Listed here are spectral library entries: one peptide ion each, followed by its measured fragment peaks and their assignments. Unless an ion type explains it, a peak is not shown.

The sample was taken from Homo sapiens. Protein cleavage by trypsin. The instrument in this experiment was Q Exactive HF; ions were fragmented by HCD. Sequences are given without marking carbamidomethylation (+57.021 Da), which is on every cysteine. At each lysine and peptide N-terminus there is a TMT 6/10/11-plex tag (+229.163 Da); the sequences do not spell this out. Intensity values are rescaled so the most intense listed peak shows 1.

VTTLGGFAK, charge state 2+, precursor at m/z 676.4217
> picco 120.081: 0.052 (imm(F))
> picco 171.113: 0.015 (internal LG)
> picco 228.134: 0.014 (internal LGG)
> picco 230.170: 1.000 (tag ion)
> picco 301.244: 0.250 (a1+)
> picco 329.238: 0.261 (b1+)
> picco 359.249: 0.012 (y1-NH3+)
> picco 376.276: 0.269 (y1+)
> picco 402.292: 0.021 (a2+)
> picco 412.276: 0.018 (b2-H2O+)
> picco 430.286: 0.145 (b2+)
> picco 447.313: 0.136 (y2+)
> picco 503.339: 0.041 (a3+)
> picco 513.323: 0.056 (b3-H2O+)
> picco 531.334: 0.172 (b3+)
> picco 594.381: 0.063 (y3+)
> picco 616.424: 0.039 (a4+)
> picco 626.408: 0.030 (b4-H2O+)
> picco 644.418: 0.072 (b4+)
> picco 651.403: 0.074 (y4+)
> picco 701.440: 0.080 (b5+)
> picco 708.424: 0.229 (y5+)
> picco 758.461: 0.101 (b6+)
> picco 821.508: 0.106 (y6+)
> picco 877.534: 0.063 (a7+)
> picco 905.529: 0.079 (b7+)
> picco 922.557: 0.078 (y7+)
> picco 976.567: 0.037 (b8+)
> picco 1005.594: 0.014 (y8-H2O+)
> picco 1023.604: 0.123 (y8+)
Estimated probability: 0.99

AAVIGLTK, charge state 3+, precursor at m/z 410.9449
> picco 143.118: 0.123 (internal AV-CO)
> picco 171.113: 0.026 (internal AV)
> picco 187.144: 0.012 (internal LT-CO)
> picco 215.139: 0.013 (internal LT)
> picco 230.170: 0.664 (tag ion)
> picco 272.160: 0.015 (internal GLT)
> picco 273.212: 0.094 (a1+)
> picco 301.207: 0.312 (b1+)
> picco 315.213: 0.011 (y4-H2O++)
> picco 344.249: 0.170 (a2+)
> picco 359.249: 0.013 (y1-NH3+)
> picco 372.244: 0.989 (b2+)
> picco 376.276: 0.530 (y1+)
> picco 443.318: 0.257 (a3+)
> picco 457.297: 0.011 (y7-NH3++)
> picco 459.313: 0.049 (y2-H2O+)
> picco 471.313: 1.000 (b3+)
> picco 477.323: 0.557 (y2+)
> picco 556.402: 0.022 (a4+)
> picco 572.396: 0.022 (y3-H2O+)
> picco 584.397: 0.152 (b4+)
> picco 590.408: 0.052 (y3+)
> picco 629.418: 0.081 (y4-H2O+)
> picco 641.418: 0.280 (b5+)
> picco 647.429: 0.142 (y4+)
Estimated probability: 0.99

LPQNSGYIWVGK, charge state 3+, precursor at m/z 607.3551
> picco 136.076: 0.629 (imm(Y))
> picco 159.092: 0.577 (imm(W))
> picco 184.072: 0.024 (internal NS-H2O)
> picco 202.082: 0.019 (internal NS)
> picco 226.119: 0.068 (internal PQ)
> picco 230.170: 0.403 (tag ion)
> picco 272.176: 0.025 (internal IW-CO)
> picco 300.171: 0.037 (internal IW)
> picco 315.259: 0.121 (a1+)
> picco 340.161: 0.043 (internal PQN)
> picco 343.254: 0.380 (b1+)
> picco 351.213: 0.019 (y4-NH3++)
> picco 376.276: 0.191 (y1+)
> picco 422.167: 0.017 (internal NSGY)
> picco 433.297: 1.000 (y2+)
> picco 440.307: 0.023 (b2+)
> picco 484.216: 0.021 (internal PQNSG)
> picco 532.366: 0.531 (y3+)
> picco 540.371: 0.030 (a3+)
> picco 568.366: 0.200 (b3+)
> picco 647.278: 0.028 (internal PQNSGY)
> picco 654.413: 0.016 (a4+)
> picco 682.409: 0.092 (b4+)
> picco 718.445: 0.305 (y4+)
> picco 741.446: 0.030 (a5+)
> picco 751.431: 0.016 (b5-H2O+)
> picco 769.441: 0.090 (b5+)
> picco 798.467: 0.046 (a6+)
> picco 808.451: 0.029 (b6-H2O+)
> picco 809.438: 0.021 (b6-NH3+)
> picco 826.462: 0.506 (b6+)
> picco 831.528: 0.045 (y5+)
> picco 961.531: 0.254 (a7+)
> picco 972.500: 0.013 (b7-NH3+)
> picco 989.526: 0.334 (b7+)
> picco 1074.616: 0.045 (a8+)
> picco 1102.610: 0.076 (b8+)
Estimated probability: 0.99

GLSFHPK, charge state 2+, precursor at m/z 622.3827
> picco 110.072: 0.204 (imm(H))
> picco 120.081: 0.018 (imm(F))
> picco 230.170: 0.510 (tag ion)
> picco 235.119: 0.041 (internal HP)
> picco 259.197: 0.033 (a1+)
> picco 285.134: 0.014 (internal FH)
> picco 287.192: 0.158 (b1+)
> picco 354.156: 0.012 (internal SFH-H2O)
> picco 372.167: 0.013 (internal SFH)
> picco 372.281: 0.112 (a2+)
> picco 376.276: 0.177 (y1+)
> picco 400.276: 0.137 (b2+)
> picco 455.318: 0.012 (y2-H2O+)
> picco 459.313: 0.062 (a3+)
> picco 469.297: 0.057 (b3-H2O+)
> picco 473.329: 1.000 (y2+)
> picco 487.308: 0.350 (b3+)
> picco 592.378: 0.026 (y3-H2O+)
> picco 606.382: 0.264 (a4+)
> picco 610.388: 0.056 (y3+)
> picco 616.366: 0.084 (b4-H2O+)
> picco 634.376: 0.326 (b4+)
> picco 743.440: 0.303 (a5+)
> picco 757.456: 0.020 (y4+)
> picco 771.435: 0.256 (b5+)
> picco 844.488: 0.030 (y5+)
Estimated probability: 0.99

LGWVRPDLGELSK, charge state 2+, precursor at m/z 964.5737
> picco 230.170: 1.000 (tag ion)
> picco 315.259: 0.068 (a1+)
> picco 343.252: 0.031 (b1+)
> picco 376.276: 0.266 (y1+)
> picco 400.276: 0.124 (b2+)
> picco 463.308: 0.160 (y2+)
> picco 527.306: 0.054 (b7++)
> picco 558.361: 0.138 (a3+)
> picco 576.392: 0.113 (y3+)
> picco 586.355: 0.171 (b3+)
> picco 657.428: 0.037 (a4+)
> picco 676.880: 0.026 (b10++)
> picco 685.424: 0.079 (b4+)
> picco 705.435: 0.028 (y4+)
> picco 762.454: 0.046 (y5+)
> picco 824.499: 0.106 (b5-NH3+)
> picco 841.525: 0.106 (b5+)
> picco 875.541: 0.231 (y6+)
> picco 955.561: 0.033 (p-H2O++)
> picco 956.061: 0.120 (p-NH3++)
> picco 1036.579: 0.071 (b7-NH3+)
> picco 1053.604: 0.468 (b7+)
> picco 1087.620: 0.208 (y8+)
> picco 1166.693: 0.025 (b8+)
> picco 1226.697: 0.055 (y9-NH3+)
> picco 1324.755: 0.040 (a10+)
> picco 1335.735: 0.027 (b10-NH3+)
> picco 1352.753: 0.107 (b10+)
> picco 1524.871: 0.031 (a12+)
> picco 1552.867: 0.035 (b12+)
> picco 1585.895: 0.040 (y12+)
Estimated probability: 0.99